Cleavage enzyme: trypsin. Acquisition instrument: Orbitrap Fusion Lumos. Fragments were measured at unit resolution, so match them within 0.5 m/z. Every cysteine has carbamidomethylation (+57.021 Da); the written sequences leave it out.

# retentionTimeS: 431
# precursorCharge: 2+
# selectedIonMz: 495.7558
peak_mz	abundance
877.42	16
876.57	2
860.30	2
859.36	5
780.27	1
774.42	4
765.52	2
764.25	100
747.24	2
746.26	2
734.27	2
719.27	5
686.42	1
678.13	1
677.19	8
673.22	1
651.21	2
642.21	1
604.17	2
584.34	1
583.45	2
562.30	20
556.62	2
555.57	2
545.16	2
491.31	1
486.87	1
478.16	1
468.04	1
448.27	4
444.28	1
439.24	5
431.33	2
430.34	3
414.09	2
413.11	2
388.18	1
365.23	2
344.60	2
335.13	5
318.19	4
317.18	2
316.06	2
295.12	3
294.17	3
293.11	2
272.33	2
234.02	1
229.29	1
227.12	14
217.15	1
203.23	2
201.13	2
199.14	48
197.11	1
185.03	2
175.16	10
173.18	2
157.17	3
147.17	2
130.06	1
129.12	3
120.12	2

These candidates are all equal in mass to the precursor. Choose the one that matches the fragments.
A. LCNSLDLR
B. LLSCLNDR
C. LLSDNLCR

The answer is C. Counting the matched b and y ions gives 4 for A, 6 for B and 9 for C.

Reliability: 0.99
Assigned peaks:
175.16: y1
335.13: y2
448.27: y3
562.30: y4
677.19: y5
764.25: y6
877.42: y7
439.24: y7^2+
227.12: b2
157.17: y1-H2O
317.18: y2-H2O
318.19: y2-NH3
545.16: y4-NH3
747.24: y6-NH3
859.36: y7-H2O
199.14: a2
678.13: y5 iso1
860.30: y7-H2O iso1